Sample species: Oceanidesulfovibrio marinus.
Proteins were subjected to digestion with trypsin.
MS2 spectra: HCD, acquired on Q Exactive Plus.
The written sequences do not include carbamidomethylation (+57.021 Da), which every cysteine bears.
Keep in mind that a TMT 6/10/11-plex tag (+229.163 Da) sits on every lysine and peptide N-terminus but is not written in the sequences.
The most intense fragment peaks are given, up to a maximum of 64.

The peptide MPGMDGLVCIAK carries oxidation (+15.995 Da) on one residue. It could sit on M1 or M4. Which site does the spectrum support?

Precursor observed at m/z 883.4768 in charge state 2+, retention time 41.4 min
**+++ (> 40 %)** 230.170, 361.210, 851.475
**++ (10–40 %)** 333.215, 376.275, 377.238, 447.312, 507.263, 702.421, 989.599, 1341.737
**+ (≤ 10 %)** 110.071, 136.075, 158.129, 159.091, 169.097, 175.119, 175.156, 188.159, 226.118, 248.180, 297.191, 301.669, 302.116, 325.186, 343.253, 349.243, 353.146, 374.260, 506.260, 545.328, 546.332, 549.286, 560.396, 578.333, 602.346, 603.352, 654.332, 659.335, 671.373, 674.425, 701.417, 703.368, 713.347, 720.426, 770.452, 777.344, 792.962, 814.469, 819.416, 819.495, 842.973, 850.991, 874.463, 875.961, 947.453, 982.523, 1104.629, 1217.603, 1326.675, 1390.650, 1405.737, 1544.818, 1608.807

b1 at 361.210, y11(2+) at 703.368 and y11 at 1405.737: consistent with M4, not with M1. Assigned site M4: MPGM[+15.9949]DGLVCIAK.

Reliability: 0.99
Peak assignments: 851.48 parent-CH4SO(2+) | 361.21 b1 | 230.17 tag ion | 376.28 y1 | 333.22 a1 | 1341.74 y11-CH4SO | 447.31 y2 | 989.60 y7 | 720.43 y4 | 671.37 y11-CH4SO(2+) | 703.37 y11(2+) | 1405.74 y11 | 713.35 b5-CH4SO | 819.50 y5 | 777.34 b5 | 560.40 y3 | 1326.68 b11-CH4SO | 874.46 parent-H2O(2+) | 1104.63 y8 | 982.52 b8-CH4SO | 947.45 b7 | 302.12 int(PGM[+15.9949])